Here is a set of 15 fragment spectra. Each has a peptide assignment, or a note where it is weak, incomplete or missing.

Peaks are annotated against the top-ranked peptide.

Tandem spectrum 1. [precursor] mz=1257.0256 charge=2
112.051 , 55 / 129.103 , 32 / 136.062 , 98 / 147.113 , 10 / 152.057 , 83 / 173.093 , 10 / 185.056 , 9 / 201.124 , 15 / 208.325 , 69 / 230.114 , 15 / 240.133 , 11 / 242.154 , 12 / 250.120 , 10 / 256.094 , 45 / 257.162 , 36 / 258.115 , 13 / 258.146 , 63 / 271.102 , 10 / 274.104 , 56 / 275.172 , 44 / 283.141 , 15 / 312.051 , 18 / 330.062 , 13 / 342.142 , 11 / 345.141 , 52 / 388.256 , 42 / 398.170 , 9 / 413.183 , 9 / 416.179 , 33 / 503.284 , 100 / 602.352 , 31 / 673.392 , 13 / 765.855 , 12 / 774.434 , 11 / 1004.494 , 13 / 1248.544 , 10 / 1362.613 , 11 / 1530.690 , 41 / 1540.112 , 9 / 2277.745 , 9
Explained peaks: -
Top hit: unidentified

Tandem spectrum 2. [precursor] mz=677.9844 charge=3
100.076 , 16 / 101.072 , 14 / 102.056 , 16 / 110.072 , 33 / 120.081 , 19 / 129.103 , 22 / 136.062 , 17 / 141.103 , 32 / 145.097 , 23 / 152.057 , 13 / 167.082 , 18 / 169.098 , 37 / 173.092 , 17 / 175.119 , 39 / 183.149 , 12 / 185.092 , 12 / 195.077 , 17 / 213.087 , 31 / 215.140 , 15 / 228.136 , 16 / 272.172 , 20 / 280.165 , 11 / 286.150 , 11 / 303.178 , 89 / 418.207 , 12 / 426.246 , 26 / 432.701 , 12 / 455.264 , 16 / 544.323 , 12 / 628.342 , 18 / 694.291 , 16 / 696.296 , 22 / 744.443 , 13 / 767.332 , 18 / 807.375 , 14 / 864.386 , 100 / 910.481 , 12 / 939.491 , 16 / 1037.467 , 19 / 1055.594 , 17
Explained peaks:
175.119 → y(1) +R
303.178 → y(2) +Q
418.207 → y(3) +D
696.296 → y(5) +YD
767.332 → y(6) +A
864.386 → y(7) +P
432.701 → y(7)^2
286.150 → y(2)-17
426.246 → b(4)-98
694.291 → b(6)-18
807.375 → b(7)-18
1037.467 → b(9)-18
141.103 → int. PA-28
169.098 → int. PA
215.140 → int. TI
101.072 → immonium Q
102.056 → immonium E
Top hit: RTS[+79.9663]VSTIETLPAYDDQR, probability 0.60; else RT[+79.9663]SVSTIETLPAYDDQR, probability 0.30; else RTSVS[+79.9663]TIETLPAYDDQR, probability 0.10
The peaks do not settle the modification site.

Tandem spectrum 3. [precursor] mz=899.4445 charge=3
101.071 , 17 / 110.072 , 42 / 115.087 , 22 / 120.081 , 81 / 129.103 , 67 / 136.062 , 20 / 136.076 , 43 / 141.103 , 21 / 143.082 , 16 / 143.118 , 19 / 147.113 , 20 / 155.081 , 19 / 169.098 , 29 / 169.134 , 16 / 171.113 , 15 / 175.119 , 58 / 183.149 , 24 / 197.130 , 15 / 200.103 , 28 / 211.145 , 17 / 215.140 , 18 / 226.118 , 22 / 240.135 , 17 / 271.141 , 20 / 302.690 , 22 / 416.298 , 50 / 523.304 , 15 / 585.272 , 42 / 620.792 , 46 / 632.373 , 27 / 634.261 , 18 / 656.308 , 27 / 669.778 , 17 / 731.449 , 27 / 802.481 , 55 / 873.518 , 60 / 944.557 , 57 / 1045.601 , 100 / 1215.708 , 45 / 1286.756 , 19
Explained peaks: -
Top hit: unassigned

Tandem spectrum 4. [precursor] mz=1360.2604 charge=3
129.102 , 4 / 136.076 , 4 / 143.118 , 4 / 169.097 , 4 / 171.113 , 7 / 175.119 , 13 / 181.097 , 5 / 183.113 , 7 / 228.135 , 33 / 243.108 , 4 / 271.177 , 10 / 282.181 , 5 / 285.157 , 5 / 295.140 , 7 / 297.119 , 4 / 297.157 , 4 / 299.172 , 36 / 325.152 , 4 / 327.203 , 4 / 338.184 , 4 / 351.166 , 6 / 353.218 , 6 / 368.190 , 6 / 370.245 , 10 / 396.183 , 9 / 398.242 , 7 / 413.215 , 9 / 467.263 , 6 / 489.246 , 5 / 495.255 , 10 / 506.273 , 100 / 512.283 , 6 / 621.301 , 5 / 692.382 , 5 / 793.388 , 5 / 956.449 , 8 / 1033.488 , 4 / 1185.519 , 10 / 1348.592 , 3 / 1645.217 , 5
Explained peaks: -
Top hit: no peptide assigned

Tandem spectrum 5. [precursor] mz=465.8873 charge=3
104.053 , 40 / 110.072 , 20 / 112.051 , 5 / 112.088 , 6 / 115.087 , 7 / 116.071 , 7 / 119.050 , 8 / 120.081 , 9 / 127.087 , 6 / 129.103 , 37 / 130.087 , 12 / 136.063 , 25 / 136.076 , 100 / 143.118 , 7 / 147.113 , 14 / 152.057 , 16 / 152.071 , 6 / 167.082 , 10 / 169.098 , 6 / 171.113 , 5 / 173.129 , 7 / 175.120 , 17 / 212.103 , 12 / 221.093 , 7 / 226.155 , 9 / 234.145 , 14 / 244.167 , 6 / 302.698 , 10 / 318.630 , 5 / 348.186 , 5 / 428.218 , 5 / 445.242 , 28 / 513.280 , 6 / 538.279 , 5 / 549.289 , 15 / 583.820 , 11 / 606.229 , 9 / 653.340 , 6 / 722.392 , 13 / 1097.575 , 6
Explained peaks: -
Top hit: none found

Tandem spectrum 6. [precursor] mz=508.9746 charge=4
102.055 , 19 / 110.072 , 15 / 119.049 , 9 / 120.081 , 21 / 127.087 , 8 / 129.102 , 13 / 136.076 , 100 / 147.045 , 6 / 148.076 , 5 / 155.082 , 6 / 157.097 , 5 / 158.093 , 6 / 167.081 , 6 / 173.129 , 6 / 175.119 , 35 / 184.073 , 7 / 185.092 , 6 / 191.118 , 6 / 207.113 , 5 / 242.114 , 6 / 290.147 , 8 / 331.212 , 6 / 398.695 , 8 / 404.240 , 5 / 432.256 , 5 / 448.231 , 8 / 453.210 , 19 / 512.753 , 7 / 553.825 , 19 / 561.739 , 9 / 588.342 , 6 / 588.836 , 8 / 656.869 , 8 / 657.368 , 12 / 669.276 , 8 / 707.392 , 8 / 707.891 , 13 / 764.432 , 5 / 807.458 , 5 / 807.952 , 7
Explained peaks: -
Top hit: none found

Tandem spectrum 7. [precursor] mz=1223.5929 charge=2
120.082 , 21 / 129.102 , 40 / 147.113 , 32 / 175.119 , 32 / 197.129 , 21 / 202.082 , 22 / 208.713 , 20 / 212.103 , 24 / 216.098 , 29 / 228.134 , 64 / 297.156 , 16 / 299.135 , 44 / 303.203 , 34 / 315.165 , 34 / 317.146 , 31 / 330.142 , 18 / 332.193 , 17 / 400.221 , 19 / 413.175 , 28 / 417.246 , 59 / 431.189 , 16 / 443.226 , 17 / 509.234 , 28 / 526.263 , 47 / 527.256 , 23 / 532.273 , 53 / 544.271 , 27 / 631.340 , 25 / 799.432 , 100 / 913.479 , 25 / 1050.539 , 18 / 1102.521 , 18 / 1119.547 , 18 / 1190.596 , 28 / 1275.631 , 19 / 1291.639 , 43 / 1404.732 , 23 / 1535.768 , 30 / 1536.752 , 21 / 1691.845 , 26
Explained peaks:
147.113 → y(1) +K
303.203 → y(3) +GV
417.246 → y(4) +N
532.273 → y(5) +D
631.340 → y(6) +V
799.432 → y(8) +PA
913.479 → y(9) +N
1050.539 → y(10) +H
228.134 → b(2) +LN
315.165 → b(3) +S
443.226 → b(4) +Q
544.271 → b(5) +T
129.102 → y(1)-18
400.221 → y(4)-17
1119.547 → y(11)-98
1190.596 → y(12)-98
1291.639 → y(13)-98
1404.732 → y(14)-98
1535.768 → y(15)-98
1691.845 → y(17)-98
297.156 → b(3)-18
526.263 → b(5)-18
202.082 → int. NS
212.103 → int. NP
216.098 → int. SQ
299.135 → int. SQT-18
317.146 → int. SQT
330.142 → int. NSQ
431.189 → int. NSQT
1536.752 → y(15)-98 iso1
Top hit: LNSQTIGVMITAS[+79.9663]HNPAVDNGVK, probability 0.98
Explained intensity: 81% | Backbone bonds with an ion: 12 of 22

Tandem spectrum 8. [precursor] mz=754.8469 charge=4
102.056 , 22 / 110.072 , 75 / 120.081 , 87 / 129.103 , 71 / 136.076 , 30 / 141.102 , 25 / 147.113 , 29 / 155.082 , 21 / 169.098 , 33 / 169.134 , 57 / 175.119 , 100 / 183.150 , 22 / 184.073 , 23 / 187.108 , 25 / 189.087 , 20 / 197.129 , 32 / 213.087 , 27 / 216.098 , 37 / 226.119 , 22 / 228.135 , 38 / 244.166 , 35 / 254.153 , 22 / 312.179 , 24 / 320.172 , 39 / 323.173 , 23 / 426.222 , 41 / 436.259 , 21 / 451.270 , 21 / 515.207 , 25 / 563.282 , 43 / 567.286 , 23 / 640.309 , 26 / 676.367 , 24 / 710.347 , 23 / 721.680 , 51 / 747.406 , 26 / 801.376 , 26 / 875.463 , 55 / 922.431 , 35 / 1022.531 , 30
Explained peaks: -
Top hit: unassigned

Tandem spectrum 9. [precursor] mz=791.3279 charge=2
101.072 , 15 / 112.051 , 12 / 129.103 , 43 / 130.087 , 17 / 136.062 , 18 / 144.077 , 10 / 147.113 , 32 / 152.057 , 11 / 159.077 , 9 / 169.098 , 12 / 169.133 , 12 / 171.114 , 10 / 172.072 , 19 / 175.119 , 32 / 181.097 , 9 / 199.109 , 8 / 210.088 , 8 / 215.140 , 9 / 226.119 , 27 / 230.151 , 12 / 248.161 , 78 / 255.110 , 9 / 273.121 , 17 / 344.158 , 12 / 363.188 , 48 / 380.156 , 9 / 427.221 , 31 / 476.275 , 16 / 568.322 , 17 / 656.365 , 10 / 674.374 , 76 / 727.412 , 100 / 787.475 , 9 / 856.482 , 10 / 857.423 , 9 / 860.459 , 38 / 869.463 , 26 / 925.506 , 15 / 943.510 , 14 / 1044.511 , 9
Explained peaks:
147.113 → y(1) +K
248.161 → y(2) +T
363.188 → y(3) +D
476.275 → y(4) +I
674.374 → y(6) +PT
172.072 → b(2) +NG
273.121 → b(3) +T
129.103 → y(1)-18
130.087 → y(1)-17
230.151 → y(2)-18
656.365 → y(6)-18
856.482 → y(8)-98
943.510 → y(9)-98
255.110 → b(3)-18
144.077 → a(2)
159.077 → int. GT
171.114 → int. PT-28
181.097 → int. PT-18
199.109 → int. PT
215.140 → int. TI
427.221 → int. PTID
Top hit: NGTS[+79.9663]TSS[+79.9663]LPTIDTK, probability 0.55; else NGTS[+79.9663]TS[+79.9663]SLPTIDTK, probability 0.15; else NGTST[+79.9663]SS[+79.9663]LPTIDTK, probability 0.15
The peaks do not settle the modification site.

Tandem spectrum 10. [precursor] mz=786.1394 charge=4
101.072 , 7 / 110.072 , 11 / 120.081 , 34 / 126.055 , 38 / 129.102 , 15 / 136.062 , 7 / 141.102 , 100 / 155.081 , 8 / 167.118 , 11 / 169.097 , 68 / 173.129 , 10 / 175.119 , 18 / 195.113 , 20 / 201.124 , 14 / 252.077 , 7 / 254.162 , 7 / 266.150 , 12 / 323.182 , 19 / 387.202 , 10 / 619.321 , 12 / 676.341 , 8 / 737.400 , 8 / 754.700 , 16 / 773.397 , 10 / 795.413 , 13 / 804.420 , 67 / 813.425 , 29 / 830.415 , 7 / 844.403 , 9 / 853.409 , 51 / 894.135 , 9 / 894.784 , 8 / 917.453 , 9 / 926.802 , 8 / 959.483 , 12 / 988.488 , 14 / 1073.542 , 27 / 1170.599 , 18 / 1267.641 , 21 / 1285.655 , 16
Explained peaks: -
Top hit: no reliable match

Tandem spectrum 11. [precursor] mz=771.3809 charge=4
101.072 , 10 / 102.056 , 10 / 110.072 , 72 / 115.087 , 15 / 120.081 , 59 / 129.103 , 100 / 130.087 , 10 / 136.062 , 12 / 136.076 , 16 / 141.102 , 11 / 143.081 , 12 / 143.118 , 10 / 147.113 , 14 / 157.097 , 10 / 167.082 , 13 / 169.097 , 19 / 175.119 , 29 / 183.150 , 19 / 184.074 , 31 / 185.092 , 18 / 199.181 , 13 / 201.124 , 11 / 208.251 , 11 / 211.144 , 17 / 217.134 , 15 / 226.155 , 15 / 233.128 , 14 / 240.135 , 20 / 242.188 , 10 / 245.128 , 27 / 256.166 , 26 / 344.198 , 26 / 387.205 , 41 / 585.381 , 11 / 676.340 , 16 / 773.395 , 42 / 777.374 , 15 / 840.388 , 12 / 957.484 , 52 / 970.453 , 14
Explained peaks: -
Top hit: unassigned

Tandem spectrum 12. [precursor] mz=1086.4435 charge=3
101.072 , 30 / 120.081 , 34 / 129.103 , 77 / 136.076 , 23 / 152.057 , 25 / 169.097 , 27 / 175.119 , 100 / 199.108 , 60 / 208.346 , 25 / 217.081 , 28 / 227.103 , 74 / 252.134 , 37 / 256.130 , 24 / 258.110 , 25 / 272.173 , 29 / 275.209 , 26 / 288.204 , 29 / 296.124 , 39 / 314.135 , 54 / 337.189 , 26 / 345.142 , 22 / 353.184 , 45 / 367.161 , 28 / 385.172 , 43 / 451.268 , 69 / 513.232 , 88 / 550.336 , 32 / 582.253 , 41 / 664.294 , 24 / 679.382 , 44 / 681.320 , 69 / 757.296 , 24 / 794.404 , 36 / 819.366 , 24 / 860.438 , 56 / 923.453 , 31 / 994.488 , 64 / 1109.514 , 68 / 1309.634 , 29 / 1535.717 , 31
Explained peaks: -
Top hit: not identified

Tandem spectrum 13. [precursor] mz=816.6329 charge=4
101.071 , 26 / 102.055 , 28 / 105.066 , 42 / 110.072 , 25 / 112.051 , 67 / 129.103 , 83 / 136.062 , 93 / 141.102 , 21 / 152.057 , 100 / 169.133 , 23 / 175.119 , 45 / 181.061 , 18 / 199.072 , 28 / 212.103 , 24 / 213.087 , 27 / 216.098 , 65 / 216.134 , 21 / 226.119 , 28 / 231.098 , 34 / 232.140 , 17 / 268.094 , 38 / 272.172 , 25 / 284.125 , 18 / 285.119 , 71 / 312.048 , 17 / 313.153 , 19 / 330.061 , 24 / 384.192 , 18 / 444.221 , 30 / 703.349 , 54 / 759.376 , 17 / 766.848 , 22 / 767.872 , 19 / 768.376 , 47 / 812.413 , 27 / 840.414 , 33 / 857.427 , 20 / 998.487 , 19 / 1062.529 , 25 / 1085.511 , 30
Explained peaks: -
Top hit: unknown

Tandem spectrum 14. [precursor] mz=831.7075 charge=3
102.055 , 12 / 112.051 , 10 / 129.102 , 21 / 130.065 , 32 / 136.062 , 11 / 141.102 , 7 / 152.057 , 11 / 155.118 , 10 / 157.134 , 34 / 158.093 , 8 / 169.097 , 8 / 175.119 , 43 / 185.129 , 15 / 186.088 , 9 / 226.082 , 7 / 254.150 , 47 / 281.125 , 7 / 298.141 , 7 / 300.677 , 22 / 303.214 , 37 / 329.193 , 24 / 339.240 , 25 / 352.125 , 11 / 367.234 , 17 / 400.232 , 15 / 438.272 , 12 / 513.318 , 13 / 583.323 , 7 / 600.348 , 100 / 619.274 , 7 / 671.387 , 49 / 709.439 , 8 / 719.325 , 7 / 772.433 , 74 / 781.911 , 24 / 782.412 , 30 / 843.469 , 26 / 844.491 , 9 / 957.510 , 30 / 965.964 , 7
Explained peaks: -
Top hit: unidentified

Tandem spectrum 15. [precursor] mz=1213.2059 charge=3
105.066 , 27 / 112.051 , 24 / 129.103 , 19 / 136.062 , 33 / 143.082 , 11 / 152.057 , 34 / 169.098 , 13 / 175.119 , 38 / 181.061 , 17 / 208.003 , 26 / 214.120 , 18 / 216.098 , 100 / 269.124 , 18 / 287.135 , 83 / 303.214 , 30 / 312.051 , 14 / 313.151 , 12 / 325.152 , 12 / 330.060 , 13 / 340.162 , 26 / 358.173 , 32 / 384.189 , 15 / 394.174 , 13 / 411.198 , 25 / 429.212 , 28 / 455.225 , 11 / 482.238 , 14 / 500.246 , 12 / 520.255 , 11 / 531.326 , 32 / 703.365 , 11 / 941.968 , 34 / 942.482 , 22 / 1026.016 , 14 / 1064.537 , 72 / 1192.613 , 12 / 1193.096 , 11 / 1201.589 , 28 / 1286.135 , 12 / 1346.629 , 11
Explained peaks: -
Top hit: no confident match

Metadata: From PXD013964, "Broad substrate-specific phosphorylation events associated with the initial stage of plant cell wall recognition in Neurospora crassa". organism=Neurospora crassa. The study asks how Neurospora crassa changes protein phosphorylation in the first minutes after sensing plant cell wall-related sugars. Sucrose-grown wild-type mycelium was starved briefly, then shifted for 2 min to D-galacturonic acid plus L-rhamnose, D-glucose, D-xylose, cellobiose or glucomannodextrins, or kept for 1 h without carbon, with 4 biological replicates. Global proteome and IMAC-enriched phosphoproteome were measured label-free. The data come from Q Exactive.